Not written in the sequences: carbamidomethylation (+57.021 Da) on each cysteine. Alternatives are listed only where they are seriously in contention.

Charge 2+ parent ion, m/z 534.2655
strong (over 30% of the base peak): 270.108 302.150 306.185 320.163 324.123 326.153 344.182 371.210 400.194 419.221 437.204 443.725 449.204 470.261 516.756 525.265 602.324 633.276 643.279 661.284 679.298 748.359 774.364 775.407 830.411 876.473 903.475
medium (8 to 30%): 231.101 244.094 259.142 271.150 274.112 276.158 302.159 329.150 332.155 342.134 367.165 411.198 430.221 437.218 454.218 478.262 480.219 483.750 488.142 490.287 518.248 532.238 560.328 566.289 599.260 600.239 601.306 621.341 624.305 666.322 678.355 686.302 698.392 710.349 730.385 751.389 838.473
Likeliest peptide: [Formyl]-YKEETIEK
Probability correct: 80%
Precursor neutral mass: 1066.516 Da
Labelled peaks: 276.158 -> y2 | 302.150 -> b2-H2O | 320.163 -> b2 | 344.182 -> internal ETI | 430.221 -> y7-NH3 2+ | 449.204 -> b3 | 490.287 -> y4 | 525.265 -> prec-H2O 2+ | 661.284 -> b5-H2O | 679.298 -> b5 | 748.359 -> y6 | 774.364 -> b6-H2O | 876.473 -> y7

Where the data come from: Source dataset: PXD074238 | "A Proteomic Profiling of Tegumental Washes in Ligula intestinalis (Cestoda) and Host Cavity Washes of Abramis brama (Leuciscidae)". Sample conditions: extract: PBS wash with protease inhibitors. Digest: trypsin. For these measurements the instrument was timsTOF Pro.